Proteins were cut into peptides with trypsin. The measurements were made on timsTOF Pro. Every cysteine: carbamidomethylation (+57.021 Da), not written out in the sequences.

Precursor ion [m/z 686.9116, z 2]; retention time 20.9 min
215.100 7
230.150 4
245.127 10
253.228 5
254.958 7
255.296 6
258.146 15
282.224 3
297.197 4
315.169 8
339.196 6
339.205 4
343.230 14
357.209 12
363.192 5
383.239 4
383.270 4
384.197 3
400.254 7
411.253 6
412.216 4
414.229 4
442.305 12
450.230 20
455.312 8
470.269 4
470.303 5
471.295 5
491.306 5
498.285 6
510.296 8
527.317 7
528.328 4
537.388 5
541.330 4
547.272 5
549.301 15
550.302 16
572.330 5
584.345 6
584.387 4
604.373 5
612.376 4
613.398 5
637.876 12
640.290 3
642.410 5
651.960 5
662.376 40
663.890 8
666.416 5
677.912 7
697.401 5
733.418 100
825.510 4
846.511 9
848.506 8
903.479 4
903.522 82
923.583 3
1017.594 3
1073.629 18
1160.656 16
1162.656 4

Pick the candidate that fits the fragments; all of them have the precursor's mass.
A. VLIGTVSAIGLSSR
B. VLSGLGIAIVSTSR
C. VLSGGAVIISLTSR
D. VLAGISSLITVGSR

Candidate B. Compare the matched b and y ions: 2 for A, 13 for B, 6 for C and 2 for D.

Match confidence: 99%
Peak annotations:
y2-NH3: 245.127
internal-LSG: 258.146
b4-H2O: 339.205
b4: 357.209
y3: 363.192
a5: 442.305
y4: 450.230
b5: 470.303
b6: 527.317
y5: 549.301
y12-NH3++: 572.330
y6: 662.376
precursor-H2O++: 677.912
y7: 733.418
y8: 846.511
y9: 903.522
b10: 923.583
y11: 1073.629
y12: 1160.656